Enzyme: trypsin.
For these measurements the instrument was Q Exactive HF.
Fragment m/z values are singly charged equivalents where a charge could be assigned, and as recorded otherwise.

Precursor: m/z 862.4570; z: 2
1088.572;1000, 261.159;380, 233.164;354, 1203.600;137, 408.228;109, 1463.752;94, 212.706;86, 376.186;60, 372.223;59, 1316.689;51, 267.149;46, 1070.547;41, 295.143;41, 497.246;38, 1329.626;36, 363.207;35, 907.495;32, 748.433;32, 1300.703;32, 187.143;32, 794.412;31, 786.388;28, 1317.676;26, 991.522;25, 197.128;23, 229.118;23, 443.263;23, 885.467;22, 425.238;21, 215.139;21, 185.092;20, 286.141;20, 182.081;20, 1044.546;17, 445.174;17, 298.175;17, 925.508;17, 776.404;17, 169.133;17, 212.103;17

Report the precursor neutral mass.
1722.899 Da, calculated as (m/z − 1.00728) × 2.

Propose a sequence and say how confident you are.
IFFIDPNERPVTLY
Conf.: 99%
Other possibilities: none in contention

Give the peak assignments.
169.133 [int PV-CO] | 182.081 [y1] | 187.143 [int TL-CO] | 197.128 [int PV] | 212.103 [int PN] | 215.139 [int TL] | 229.118 [int ID] | 233.164 [a2] | 261.159 [b2] | 267.149 [int FF-CO] | 295.143 [int FF] | 298.175 [int PVT] | 376.186 [int FID] | 408.228 [b3] | 497.246 [int PNER] | 748.433 [y6] | 991.522 [y8] | 1088.572 [y9] | 1203.600 [y10] | 1316.689 [y11] | 1463.752 [y12]

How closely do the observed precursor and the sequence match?
The m/z calculates to 862.4563, so the error is +0.8 ppm.